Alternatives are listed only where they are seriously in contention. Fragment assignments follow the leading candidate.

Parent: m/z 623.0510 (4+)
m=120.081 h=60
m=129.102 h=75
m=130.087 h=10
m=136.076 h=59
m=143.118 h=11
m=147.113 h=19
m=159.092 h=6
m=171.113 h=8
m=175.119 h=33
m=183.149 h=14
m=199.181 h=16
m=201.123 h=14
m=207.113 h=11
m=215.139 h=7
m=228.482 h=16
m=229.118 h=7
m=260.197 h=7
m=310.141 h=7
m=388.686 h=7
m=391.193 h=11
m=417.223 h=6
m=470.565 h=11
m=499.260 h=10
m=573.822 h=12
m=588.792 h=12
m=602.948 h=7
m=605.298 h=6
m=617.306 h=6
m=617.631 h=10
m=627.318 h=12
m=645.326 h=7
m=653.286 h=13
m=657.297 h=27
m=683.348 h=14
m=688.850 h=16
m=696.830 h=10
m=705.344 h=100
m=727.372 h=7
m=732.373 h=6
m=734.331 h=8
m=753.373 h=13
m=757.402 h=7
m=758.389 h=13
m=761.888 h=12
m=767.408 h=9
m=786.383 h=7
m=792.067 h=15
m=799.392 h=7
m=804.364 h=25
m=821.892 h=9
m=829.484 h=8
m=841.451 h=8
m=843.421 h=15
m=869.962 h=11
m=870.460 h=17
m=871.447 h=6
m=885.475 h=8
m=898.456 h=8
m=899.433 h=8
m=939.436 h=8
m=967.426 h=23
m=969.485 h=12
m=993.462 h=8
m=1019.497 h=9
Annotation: y1 (175.12), y3 (391.19), y5 (653.29), y8 (993.46), y11++ (705.34), y11+++ (470.57), y12++ (761.89), y13++ (843.42), b5 (657.30), b6 (804.36), b7 (967.43), y11-NH3++ (696.83), y12-NH3++ (753.37), a7 (939.44), int PYR (417.22), int PYRPKD (757.40), immonium F (120.08), immonium Y (136.08)
Shortlist:
#1 QRDQEFYIPYRPKDFDSER | 90%
Modifications: none
Molecular formula: C111H161N31O35
Share of listed intensity explained: 46%
Cleavages seen: 8 of 18
From protein: ATP-dependent RNA helicase DDX54 (DDX54, Q8TDD1)
Species: Homo sapiens
Measured neutral mass: 2488.175 Da
Order not fixed by the main ion series: Q1-E5, P9-R11, P12-D14, F15-D16, S17-E18

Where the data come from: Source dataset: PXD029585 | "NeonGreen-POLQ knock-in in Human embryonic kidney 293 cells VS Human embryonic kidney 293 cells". The sample under study is from Homo sapiens. Protease: trypsin. Fragmentation by HCD; spectra measured on Orbitrap Exploris 480.